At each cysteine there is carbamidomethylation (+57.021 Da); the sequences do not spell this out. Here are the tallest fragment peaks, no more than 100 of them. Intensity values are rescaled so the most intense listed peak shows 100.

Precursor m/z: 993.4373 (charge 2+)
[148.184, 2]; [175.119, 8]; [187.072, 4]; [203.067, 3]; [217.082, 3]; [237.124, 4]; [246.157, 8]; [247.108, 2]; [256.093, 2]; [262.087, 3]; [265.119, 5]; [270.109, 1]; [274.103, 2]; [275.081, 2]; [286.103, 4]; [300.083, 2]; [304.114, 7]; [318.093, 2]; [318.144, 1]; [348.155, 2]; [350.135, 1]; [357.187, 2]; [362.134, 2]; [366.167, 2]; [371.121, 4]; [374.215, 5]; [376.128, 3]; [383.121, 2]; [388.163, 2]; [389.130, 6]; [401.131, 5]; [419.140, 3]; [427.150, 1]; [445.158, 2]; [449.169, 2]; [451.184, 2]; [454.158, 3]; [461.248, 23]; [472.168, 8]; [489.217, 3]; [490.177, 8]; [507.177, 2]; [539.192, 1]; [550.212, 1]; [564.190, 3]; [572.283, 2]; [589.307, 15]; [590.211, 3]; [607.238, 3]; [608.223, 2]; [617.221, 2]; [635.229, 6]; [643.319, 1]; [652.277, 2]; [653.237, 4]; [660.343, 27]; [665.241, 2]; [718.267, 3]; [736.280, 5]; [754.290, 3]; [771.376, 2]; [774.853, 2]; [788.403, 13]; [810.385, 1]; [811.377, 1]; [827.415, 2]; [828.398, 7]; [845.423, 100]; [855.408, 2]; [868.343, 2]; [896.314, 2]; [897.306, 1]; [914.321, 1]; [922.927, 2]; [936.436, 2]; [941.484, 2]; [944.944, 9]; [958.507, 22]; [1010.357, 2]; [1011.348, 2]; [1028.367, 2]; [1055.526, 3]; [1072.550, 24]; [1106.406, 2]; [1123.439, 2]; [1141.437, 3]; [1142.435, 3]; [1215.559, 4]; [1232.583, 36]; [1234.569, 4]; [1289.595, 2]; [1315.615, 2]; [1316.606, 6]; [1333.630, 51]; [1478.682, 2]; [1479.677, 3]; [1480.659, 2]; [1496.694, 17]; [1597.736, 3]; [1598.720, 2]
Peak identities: 175.119 (y1) | 246.157 (y2) | 374.215 (y3) | 461.248 (y4) | 589.307 (y5) | 660.343 (y6) | 788.403 (y7) | 845.423 (y8) | 958.507 (y9) | 1072.550 (y10) | 1232.583 (y11) | 1333.630 (y12) | 1496.694 (y13) | 1597.736 (y14) | 187.072 (b2) | 274.103 (b3) | 389.130 (b4) | 490.177 (b5) | 653.237 (b6) | 754.290 (b7) | 914.321 (b8) | 1028.367 (b9) | 357.187 (y3-NH3) | 572.283 (y5-NH3) | 643.319 (y6-NH3) | 771.376 (y7-NH3) | 827.415 (y8-H2O) | 828.398 (y8-NH3) | 941.484 (y9-NH3) | 1055.526 (y10-NH3) | 1215.559 (y11-NH3) | 1315.615 (y12-H2O) | 1316.606 (y12-NH3) | 1478.682 (y13-H2O) | 1479.677 (y13-NH3) | 256.093 (b3-H2O) | 371.121 (b4-H2O) | 472.168 (b5-H2O) | 635.229 (b6-H2O) | 736.280 (b7-H2O) | 896.314 (b8-H2O) | 1010.357 (b9-H2O) | 1123.439 (b10-H2O) | 203.067 (internal-DS) | 217.082 (internal-DT) | 237.124 (internal-TY-CO) | 247.108 (internal-TY-H2O) | 262.087 (internal-TC) | 265.119 (internal-TY) | 275.081 (internal-CN) | 286.103 (internal-SDT-H2O) | 300.083 (internal-DSD-H2O) | 304.114 (internal-SDT) | 318.093 (internal-DSD) | 348.155 (internal-TYT-H2O) | 366.167 (internal-TYT) | 376.128 (internal-TCN) | 388.163 (internal-CNI) | 419.140 (internal-DSDT) | 489.217 (internal-TCNI) | 539.192 (internal-YTCN)
Ranking:
1. ADSDTYTCNIGQAQSQAR (prob. 0.99)
PTMs: only the fixed ones | Elemental formula: C78H124N26O33S | Calculated monoisotopic mass: 1984.8545 Da | Mass error: +2.8 ppm | Share of listed intensity explained: 85% | Precursor neutral mass: 1984.860 Da

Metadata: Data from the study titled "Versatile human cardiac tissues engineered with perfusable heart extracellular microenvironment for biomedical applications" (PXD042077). Organism(s): Sus scrofa domesticus. Proteins were cut into peptides with trypsin. Precursors were fragmented using HCD; instrument: Q Exactive HF.